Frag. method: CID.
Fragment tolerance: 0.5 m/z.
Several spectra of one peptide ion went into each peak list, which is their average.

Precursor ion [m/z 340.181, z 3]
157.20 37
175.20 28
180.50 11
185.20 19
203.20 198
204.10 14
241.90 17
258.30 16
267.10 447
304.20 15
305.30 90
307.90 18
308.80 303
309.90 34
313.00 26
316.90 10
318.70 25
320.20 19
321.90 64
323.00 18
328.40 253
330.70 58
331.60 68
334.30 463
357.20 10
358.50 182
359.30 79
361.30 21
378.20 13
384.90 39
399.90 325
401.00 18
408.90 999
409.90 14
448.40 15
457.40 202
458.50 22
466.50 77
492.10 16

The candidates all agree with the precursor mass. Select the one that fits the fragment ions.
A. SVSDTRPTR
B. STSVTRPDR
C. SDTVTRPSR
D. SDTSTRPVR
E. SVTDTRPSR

C, i.e. SDTVTRPSR. In terms of matched b and y ions, the counts are 2 for A, 4 for B, 11 for C, 7 for D and 7 for E.

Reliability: 99%
Assignments: 408.90 -> y7 2+; 334.30 -> parent-H2O 3+; 308.80 -> y5 2+; 457.40 -> y8-H2O 2+; 203.20 -> b2; 358.50 -> y6 2+; 466.50 -> y8 2+; 330.70 -> b6 2+; 157.20 -> y1-H2O